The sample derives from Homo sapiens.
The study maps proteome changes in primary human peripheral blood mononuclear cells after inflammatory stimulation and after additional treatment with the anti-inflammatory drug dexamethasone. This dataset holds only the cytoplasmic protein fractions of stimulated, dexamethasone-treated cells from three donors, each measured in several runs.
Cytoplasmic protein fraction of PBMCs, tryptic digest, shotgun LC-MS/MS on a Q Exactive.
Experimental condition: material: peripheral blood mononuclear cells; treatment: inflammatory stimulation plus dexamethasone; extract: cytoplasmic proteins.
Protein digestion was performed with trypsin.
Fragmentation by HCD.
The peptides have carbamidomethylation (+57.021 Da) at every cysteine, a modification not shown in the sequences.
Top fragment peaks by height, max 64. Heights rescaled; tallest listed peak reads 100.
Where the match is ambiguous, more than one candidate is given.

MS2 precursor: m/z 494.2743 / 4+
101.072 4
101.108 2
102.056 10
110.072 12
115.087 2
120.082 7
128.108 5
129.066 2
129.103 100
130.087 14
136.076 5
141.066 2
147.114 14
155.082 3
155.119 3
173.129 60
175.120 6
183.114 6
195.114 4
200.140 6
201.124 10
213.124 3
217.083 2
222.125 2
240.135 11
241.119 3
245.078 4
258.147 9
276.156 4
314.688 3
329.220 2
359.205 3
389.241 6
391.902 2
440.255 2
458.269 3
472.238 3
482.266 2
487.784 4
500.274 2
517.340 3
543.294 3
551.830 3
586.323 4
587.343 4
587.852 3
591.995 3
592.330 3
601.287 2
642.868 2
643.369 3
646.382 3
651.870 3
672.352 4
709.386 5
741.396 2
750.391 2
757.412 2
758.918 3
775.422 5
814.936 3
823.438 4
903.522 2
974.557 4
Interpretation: SIKEVDEAKAKEEKLEK
Conf.: 0.99
Other possibilities: n/a
Modified residues: none
Formula: C85H148N22O31
Calculated monoisotopic mass: 1973.0681 Da
Error: +0.0 ppm
Precursor neutral mass: 1973.068 Da
Stretches of unproven order: S1-I2
Ions assigned:
mz,ion
101.108,K immonium
102.056,E immonium
129.103,y1-H2O
130.087,y1-NH3
147.114,y1
173.129,a2
183.114,b2-H2O
200.140,internal AK
201.124,b2
217.083,internal DE-CO
245.078,internal DE
258.147,y2-H2O
276.156,y2
314.688,y5-H2O++
329.220,b3
389.241,y3
391.902,y10+++
440.255,b4-H2O
458.269,b4
487.784,y8++
500.274,internal EEKL
517.340,y4
551.830,y9++
587.343,y10++
591.995,y15+++
592.330,y15+++ isotope
642.868,y11-H2O++
643.369,y11-H2O++ isotope
646.382,y5
651.870,y11++
672.352,b6
709.386,y12++
757.412,y6-H2O
758.918,y13++
775.422,y6
814.936,y14-NH3++
823.438,y14++
903.522,y7
974.557,y8